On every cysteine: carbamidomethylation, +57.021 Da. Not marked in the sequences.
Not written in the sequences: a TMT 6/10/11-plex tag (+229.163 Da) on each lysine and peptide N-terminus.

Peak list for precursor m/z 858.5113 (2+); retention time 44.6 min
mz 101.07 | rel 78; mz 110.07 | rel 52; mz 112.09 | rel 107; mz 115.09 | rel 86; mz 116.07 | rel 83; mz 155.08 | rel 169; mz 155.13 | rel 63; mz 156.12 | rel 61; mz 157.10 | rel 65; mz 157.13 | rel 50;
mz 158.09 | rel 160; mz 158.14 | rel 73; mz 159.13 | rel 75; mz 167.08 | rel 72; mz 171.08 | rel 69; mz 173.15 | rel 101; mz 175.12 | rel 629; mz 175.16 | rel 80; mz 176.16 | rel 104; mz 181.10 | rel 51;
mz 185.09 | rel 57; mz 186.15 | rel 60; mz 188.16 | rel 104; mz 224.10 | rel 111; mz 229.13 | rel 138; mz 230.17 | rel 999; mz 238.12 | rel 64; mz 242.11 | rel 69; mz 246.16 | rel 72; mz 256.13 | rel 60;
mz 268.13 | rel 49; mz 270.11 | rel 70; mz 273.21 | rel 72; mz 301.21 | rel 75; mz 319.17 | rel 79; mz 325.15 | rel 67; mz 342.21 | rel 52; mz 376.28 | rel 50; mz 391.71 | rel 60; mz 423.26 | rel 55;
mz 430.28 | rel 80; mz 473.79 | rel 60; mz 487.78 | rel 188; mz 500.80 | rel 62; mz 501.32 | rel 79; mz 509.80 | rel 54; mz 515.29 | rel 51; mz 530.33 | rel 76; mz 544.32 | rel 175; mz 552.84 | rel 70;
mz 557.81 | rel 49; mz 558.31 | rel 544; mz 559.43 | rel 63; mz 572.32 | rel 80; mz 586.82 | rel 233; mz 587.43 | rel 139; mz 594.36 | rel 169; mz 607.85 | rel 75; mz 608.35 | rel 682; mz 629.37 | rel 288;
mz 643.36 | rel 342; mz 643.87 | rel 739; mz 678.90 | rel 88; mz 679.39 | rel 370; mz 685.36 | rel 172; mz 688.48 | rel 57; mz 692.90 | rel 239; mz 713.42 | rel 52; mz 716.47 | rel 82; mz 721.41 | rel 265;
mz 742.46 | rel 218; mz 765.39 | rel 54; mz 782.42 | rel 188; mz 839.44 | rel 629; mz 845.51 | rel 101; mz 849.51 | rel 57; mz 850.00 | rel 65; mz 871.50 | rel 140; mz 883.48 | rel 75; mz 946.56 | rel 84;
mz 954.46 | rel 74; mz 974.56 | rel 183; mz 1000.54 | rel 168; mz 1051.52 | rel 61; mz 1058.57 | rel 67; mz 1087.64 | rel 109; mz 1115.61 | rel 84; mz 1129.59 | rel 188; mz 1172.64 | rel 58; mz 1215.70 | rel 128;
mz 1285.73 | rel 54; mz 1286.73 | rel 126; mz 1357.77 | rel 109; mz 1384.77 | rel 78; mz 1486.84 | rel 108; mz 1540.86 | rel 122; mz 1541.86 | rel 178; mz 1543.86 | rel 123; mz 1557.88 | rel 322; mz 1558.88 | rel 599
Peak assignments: Imm-Q (101.07), Imm-R-17 (112.09), y(1)-17 (158.09), y(1) (175.12), y(2)-17 (229.13), tag ion (230.17), y(2) (246.16), y(3)-17 (342.21), y(4) (430.28), y(5) (501.32), b(5)(2+) (544.32), a(1) (559.43), b(1) (587.43), b(6)(2+) (608.35), b(7)(2+) (643.87), b(8)(2+) (679.39), a(2) (688.48), b(2) (716.47), y(7) (742.46), b(3) (845.51), p-18(2+) (849.51), p-17(2+) (850.00), y(8) (871.50), a(4) (946.56), b(4) (974.56), y(9) (1000.54), b(5) (1087.64), y(10) (1129.59), b(6) (1215.70), b(7) (1286.73), b(8) (1357.77)
Suggested sequence: KEEELQAALAR (very high, 99%)
Modified residues: only the fixed ones
Molecular formula: C69[13C]8H132N18[15N]2O23
Calculated monoisotopic mass: 1714.9983 Da
Mass error: +5.7 ppm
Explained intensity: 43%
Cleavages seen: 10 of 10
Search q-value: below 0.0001
Residues the ladder does not order: none

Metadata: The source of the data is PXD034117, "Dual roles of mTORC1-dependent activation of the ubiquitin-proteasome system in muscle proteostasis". Organism of origin: Mus musculus. Enzyme used for proteolysis: trypsin. These spectra were measured on Q Exactive HF.